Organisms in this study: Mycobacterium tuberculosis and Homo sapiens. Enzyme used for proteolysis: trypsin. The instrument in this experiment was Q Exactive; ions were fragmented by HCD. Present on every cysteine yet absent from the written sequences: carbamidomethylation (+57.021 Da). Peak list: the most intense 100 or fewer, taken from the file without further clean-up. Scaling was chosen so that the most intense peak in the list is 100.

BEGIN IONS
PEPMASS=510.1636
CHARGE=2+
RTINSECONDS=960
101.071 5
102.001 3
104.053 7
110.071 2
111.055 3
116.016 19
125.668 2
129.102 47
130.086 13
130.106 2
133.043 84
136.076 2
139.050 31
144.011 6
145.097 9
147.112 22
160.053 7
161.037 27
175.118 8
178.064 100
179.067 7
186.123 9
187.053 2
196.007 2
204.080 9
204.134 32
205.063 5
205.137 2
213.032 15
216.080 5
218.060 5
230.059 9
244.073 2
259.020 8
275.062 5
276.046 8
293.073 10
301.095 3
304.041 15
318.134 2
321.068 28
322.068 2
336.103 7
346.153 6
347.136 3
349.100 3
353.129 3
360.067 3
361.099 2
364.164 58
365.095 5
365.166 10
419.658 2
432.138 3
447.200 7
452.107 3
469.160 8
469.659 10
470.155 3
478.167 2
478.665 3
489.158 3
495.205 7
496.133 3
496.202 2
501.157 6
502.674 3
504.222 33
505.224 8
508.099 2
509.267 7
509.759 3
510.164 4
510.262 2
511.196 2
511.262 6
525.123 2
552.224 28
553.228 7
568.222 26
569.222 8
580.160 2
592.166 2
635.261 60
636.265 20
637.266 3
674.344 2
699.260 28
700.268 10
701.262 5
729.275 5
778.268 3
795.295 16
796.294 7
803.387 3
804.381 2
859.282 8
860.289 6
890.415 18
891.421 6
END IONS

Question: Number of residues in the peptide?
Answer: A total of 8 residues.

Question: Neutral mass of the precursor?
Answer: 1018.313 Da; that is (m/z − 1.00728) times 2.

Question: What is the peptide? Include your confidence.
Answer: CCM[+15.9949]GMCGK (confident)

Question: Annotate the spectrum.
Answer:
147.11,y1
204.13,y2
364.16,y3
495.21,y4
552.22,y5
699.26,y6
859.28,y7
321.07,b2
525.12,b4
129.10,y1-H2O
130.09,y1-NH3
186.12,y2-H2O
346.15,y3-H2O
347.14,y3-NH3
635.26,y6-CH4SO
795.30,y7-CH4SO
592.17,b5-CH4SO
133.04,a1
293.07,a2
478.17,precursor-CH4SO^2
501.16,precursor-H2O^2
510.16,precursor^2
336.10,internal M[+15.9949]GM
349.10,internal GMC
365.10,internal CM[+15.9949]G
496.13,internal CM[+15.9949]GM
104.05,imm(M)
130.11,y1-H2O M+1
205.14,y2 M+1
322.07,b2 M+1
365.17,y3 M+1
553.23,y5 M+1
636.27,y6-CH4SO M+1
637.27,y6-CH4SO M+2
700.27,y6 M+1
796.29,y7-CH4SO M+1
860.29,y7 M+1

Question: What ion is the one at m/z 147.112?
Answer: The identity of the m/z 147.112 peak is y1: the last residue (K), charge 1+.

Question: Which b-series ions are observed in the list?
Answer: b2 and b4.